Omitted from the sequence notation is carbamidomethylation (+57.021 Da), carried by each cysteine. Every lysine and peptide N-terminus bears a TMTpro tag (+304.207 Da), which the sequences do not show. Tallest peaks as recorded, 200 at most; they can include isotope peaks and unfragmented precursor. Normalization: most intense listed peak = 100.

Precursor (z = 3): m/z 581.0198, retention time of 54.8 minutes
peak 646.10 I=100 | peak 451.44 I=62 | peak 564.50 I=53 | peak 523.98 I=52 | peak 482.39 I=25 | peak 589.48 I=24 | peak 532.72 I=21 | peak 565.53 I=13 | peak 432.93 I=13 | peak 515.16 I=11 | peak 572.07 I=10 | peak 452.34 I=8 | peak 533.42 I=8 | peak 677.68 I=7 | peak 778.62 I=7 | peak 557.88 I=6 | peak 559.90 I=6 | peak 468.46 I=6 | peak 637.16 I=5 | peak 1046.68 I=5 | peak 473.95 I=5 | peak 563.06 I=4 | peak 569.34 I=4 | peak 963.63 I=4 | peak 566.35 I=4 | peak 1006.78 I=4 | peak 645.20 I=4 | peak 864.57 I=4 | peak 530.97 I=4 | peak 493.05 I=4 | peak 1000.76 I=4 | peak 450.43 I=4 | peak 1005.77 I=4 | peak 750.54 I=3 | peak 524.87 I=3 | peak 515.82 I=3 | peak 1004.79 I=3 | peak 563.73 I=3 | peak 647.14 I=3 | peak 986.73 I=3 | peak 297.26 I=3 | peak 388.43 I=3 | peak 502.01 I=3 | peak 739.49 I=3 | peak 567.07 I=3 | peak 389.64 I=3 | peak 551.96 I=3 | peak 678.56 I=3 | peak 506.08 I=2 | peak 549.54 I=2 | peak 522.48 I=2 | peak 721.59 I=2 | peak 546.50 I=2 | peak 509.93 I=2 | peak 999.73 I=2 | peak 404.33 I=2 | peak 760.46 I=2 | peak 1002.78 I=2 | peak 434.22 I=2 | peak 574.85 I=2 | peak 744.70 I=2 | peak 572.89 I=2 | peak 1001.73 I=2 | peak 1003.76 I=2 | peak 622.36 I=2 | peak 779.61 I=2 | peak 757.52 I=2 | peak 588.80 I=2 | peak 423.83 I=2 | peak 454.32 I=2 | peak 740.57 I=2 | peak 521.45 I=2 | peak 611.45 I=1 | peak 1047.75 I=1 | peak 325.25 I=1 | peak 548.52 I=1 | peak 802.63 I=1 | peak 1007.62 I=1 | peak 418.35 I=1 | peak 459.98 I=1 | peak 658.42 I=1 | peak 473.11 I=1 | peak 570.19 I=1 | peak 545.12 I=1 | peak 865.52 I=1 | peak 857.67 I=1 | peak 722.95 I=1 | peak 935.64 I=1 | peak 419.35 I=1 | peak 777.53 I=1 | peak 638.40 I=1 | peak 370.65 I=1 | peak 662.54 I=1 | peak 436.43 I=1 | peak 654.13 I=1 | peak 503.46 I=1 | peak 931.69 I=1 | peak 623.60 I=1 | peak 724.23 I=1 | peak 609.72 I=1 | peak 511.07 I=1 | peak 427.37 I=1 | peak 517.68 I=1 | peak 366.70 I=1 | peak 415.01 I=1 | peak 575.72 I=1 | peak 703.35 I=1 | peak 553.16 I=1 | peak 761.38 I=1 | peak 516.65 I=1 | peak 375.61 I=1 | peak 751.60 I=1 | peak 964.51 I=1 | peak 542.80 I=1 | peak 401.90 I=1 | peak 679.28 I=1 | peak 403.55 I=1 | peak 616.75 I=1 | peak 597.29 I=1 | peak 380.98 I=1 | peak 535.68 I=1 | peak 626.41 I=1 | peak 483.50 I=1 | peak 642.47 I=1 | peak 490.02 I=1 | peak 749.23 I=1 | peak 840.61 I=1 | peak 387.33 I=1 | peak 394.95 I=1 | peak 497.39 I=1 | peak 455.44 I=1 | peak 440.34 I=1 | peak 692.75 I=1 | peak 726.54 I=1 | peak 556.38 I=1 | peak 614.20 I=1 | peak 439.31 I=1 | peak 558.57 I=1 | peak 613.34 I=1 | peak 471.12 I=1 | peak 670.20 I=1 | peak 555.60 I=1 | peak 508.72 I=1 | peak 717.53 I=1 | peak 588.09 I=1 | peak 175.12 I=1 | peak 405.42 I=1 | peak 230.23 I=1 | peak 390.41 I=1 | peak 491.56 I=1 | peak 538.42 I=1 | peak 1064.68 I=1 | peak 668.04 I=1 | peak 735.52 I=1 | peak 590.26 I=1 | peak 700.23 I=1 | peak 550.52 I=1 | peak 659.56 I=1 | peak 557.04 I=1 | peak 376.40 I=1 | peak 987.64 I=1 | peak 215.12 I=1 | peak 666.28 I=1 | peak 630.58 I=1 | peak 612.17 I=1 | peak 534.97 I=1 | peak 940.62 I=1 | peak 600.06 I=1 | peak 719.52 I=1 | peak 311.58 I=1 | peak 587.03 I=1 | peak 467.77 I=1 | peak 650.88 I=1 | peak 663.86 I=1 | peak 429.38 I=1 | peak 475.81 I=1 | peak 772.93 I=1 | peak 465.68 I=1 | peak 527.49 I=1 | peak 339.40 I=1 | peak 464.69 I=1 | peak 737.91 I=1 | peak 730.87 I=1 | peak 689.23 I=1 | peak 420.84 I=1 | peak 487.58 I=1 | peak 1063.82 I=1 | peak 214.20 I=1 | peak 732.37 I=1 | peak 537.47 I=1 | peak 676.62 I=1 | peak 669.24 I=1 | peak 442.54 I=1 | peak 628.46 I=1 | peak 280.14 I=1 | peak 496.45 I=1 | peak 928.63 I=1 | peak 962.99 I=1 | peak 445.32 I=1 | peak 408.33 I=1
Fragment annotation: y1 (451.44), y2 (564.50), y3 (677.68), y4 (778.62), b4 (750.54), b5 (864.57), b5++ (432.93), b6 (963.63), b6++ (482.39), b7++ (532.72), b8++ (589.48), b9++ (646.10), y2-H2O (546.50), b7-H2O (1046.68), b7-H2O++ (523.98), y1 isotope (452.34), y2 isotope (565.53), y3 isotope (678.56), b4 isotope (751.60), y4 isotope (779.61), b5 isotope (865.52), b6 isotope (964.51), b7-H2O isotope (1047.75)
Interpretation: ESTQNVTLLK, almost certain, 99%
Modified residues: only the fixed ones | Calculated mass: 1740.0278 Da | Precursor error: +5.6 ppm | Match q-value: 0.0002 | Order taken from the database: E1-Q4

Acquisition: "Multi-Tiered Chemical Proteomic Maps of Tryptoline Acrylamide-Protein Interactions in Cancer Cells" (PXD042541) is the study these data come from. Organism: Homo sapiens. Sample details: strain: Ramos; material: cells. Digestion enzyme: trypsin. Fragmented by CID. Fragment masses are of low resolution, good to about 0.5 m/z.